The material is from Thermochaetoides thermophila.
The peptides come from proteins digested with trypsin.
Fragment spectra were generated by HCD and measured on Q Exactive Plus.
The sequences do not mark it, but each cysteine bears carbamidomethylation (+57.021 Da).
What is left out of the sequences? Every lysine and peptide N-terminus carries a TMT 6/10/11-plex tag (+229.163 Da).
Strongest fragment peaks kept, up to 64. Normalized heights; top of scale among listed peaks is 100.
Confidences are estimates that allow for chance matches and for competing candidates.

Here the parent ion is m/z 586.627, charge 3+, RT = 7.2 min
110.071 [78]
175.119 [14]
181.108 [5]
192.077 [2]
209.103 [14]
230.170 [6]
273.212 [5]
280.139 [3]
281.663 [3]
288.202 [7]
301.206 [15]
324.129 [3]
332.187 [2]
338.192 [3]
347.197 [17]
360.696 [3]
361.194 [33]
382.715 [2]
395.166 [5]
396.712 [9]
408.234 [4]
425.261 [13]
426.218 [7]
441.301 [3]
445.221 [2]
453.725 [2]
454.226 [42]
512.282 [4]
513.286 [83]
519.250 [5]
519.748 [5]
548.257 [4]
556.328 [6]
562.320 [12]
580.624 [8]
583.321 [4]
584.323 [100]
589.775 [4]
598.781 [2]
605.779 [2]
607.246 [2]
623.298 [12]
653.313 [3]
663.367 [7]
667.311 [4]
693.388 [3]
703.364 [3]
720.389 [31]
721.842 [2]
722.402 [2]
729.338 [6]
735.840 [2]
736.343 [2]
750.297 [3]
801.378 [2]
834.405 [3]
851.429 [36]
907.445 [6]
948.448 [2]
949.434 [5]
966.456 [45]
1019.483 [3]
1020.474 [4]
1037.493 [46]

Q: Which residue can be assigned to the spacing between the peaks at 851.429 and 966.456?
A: That is a gap of 115.027, so it matches aspartate (D) (residue mass 115.027).

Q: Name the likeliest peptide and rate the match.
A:
1. APDAHADMGTHHIR: secure

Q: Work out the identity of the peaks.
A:
y1 175.119
y2 288.202
y3 425.261
y4 562.320
y4++ 281.663
y5 663.367
y5++ 332.187
y6 720.389
y6++ 360.696
y7 851.429
y7++ 426.218
y8 966.456
y9 1037.493
y9++ 519.250
y11++ 623.298
y13++ 729.338
b1 301.206
b3 513.286
b4 584.323
b5++ 361.194
b6++ 396.712
b7 907.445
b7++ 454.226
b8++ 519.748
b9++ 548.257
b10++ 598.781
b11++ 667.311
b12++ 735.840
y3-NH3 408.234
y7-NH3 834.405
y8-H2O 948.448
y8-NH3 949.434
y9-H2O 1019.483
b7-H2O++ 445.221
b8-H2O 1020.474
b10-H2O++ 589.775
a1 273.212
a4 556.328
parent-H2O+++ 580.624
int. AH-CO 181.108
int. AH 209.103
int. AHA 280.139
int. DAH 324.129
int. DAHA 395.166
int. PDAHAD 607.246
H immonium 110.071
intact tag 230.170
b12++ iso1 736.343

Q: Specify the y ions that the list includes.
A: y1, y2, y3, y4, y5, y6, y7, y8, y9, y11 and y13.